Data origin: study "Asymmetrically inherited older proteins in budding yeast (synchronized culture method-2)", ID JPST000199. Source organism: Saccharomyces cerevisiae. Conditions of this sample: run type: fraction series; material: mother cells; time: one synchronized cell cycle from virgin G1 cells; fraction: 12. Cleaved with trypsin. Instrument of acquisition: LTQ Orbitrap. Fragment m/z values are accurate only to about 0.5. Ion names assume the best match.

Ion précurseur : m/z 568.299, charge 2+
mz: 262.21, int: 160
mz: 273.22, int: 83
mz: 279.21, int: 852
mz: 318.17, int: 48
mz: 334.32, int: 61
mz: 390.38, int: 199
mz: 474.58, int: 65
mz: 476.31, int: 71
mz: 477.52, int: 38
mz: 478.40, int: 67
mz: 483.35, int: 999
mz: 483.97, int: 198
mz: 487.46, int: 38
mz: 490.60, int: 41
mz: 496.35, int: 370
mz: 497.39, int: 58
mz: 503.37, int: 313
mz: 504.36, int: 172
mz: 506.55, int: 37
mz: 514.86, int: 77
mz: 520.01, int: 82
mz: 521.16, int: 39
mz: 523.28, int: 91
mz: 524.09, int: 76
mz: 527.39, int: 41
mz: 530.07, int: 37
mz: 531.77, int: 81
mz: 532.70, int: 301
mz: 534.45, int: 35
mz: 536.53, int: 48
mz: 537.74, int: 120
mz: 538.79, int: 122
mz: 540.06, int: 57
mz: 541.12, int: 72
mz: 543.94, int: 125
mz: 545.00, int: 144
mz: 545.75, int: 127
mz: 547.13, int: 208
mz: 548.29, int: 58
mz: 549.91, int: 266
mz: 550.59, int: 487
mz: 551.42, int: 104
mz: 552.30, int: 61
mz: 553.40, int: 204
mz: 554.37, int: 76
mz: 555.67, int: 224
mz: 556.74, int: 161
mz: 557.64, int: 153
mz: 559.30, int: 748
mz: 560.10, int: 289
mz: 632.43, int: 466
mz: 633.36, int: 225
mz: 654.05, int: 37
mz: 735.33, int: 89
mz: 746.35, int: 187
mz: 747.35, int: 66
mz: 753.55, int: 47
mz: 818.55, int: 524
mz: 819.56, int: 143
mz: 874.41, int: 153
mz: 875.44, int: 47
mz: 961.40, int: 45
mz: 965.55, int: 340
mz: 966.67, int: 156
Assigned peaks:
* 262.21 = y2 +SR
* 390.38 = y3 +Q
* 503.37 = y4 +I
* 632.43 = y5 +E
* 818.55 = y6 +W
* 965.55 = y7 +F
* 483.35 = y7²⁺
* 532.70 = y8²⁺ +V
* 318.17 = b3 +AVF
* 504.36 = b4 +W
* 746.35 = b6 +EI
* 874.41 = b7 +Q
* 961.40 = b8 +S
* 476.31 = a4
* 559.30 = parent-H2O²⁺
* 747.35 = b6 isotope
* 819.56 = y6 isotope
* 875.44 = b7 isotope
* 966.67 = y7 isotope
Best hit: AVFWEIQSR
Confidence in the match: confident
Modifications: none
Molecular formula: C53H78N14O14
Matched intensity: 46%
Source protein: Pre-mRNA-splicing factor 8 (PRP8, P33334)
Protein positions: 1225-1233
Observed mass: 1134.583 Da
Stretches of unproven order: none